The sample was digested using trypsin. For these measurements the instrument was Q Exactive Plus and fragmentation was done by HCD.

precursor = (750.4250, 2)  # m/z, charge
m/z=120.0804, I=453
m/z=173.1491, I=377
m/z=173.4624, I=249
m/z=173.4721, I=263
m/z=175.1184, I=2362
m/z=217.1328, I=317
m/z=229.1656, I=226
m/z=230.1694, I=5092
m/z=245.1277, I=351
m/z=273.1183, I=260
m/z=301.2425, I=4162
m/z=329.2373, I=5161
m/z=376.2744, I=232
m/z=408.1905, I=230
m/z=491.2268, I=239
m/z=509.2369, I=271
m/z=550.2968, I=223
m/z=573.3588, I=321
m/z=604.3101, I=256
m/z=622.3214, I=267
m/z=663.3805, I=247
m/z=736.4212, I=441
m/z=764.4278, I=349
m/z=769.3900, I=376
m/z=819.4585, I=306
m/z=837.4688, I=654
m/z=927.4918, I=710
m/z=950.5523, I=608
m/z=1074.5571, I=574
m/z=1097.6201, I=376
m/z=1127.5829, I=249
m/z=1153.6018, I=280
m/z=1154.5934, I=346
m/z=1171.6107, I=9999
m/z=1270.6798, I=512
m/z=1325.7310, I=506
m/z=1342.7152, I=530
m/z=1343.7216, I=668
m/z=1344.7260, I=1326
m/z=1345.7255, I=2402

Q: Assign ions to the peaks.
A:
mz,ion
175.1184,y1
550.2968,y4
663.3805,y5
764.4278,y6
927.4918,y7
1074.5571,y8
1171.6107,y9
329.2373,b1
573.3588,b3
736.4212,b4
837.4688,b5
950.5523,b6
1097.6201,b7
1325.7310,b9
273.1183,y2-17
1153.6018,y9-18
1154.5934,y9-17
819.4585,b5-18
301.2425,a1
217.1328,int. PF-28
245.1277,int. PF
408.1905,int. PFY
509.2369,int. PFYT
622.3214,int. PFYTL
769.3900,int. PFYTLF
120.0804,Imm-F
230.1694,cleaved tag

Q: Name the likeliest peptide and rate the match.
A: (+229.16)-VPFYTLFLDR (prob. 0.99)